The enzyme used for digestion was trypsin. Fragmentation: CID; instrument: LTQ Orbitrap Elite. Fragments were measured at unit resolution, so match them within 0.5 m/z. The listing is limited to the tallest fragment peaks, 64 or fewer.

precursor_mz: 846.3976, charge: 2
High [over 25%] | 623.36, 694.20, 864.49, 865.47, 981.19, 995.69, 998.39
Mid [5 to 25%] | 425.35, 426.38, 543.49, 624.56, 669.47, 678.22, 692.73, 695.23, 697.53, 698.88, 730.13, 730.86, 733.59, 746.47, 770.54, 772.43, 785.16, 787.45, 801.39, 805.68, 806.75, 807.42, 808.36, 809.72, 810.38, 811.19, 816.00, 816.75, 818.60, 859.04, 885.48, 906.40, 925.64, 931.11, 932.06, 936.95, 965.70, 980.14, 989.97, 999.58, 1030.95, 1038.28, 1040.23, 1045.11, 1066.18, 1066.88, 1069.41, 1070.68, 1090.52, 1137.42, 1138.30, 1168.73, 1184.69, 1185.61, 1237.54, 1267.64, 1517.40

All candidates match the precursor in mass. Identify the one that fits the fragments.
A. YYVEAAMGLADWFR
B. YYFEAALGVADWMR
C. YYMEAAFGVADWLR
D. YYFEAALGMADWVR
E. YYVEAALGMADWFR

A, i.e. YYVEAAMGLADWFR. Looking at matched b and y ions, we get 14 for A, 2 for B, 2 for C, 1 for D and 12 for E.

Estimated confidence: 99%
Fragment ions:
* 623.36 = y4
* 624.56 = y4 13C
* 669.47 = a6
* 694.20 = y5
* 695.23 = y5 13C
* 697.53 = b6
* 807.42 = y6
* 810.38 = b7-H2O
* 864.49 = y7
* 865.47 = y7 13C
* 885.48 = b8
* 995.69 = y8
* 998.39 = b9
* 999.58 = b9 13C
* 1069.41 = b10
* 1137.42 = y10
* 1184.69 = b11